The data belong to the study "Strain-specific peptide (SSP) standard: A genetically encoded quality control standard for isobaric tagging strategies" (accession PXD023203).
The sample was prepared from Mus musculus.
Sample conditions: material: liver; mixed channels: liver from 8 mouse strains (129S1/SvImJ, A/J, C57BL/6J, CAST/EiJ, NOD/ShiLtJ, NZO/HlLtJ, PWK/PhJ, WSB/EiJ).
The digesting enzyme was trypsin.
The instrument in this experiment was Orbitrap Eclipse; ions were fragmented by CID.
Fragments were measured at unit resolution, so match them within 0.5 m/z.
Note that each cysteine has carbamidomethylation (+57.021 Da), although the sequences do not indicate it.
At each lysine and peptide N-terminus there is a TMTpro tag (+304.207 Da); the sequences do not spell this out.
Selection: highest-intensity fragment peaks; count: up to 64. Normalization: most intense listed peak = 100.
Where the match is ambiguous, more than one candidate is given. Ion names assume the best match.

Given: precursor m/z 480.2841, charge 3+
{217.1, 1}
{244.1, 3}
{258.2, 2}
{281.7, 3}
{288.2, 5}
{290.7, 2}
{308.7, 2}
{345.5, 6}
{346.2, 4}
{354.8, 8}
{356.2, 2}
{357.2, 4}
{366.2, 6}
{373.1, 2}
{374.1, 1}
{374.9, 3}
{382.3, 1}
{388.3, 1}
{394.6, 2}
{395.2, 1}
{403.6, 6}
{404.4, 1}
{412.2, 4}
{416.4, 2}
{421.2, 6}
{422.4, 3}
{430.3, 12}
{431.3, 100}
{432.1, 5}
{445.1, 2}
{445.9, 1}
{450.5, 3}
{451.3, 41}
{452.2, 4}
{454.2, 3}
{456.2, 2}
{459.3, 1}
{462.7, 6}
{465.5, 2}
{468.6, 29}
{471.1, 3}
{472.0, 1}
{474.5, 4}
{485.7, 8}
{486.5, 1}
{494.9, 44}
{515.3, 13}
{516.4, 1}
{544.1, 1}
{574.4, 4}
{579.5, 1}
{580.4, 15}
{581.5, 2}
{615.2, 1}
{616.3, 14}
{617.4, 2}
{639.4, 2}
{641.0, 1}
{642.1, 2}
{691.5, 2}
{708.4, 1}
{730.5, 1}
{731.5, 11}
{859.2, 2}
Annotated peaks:
451.3 y1 +K
580.4 y2 +E
354.8 y3²⁺ +Q
412.2 y4²⁺ +D
462.7 y5²⁺ +T
515.3 b2 +PL
616.3 b3 +T
731.5 b4 +D
430.3 b5²⁺ +Q
494.9 b6²⁺ +E
485.7 b6-H2O²⁺
452.2 y1 M+1
516.4 b2 M+1
581.5 y2 M+1
617.4 b3 M+1
Proposed peptide: PLTDQEK [80%]; else AGPSLEEK [15%]
Another sequence also explains some of the peaks.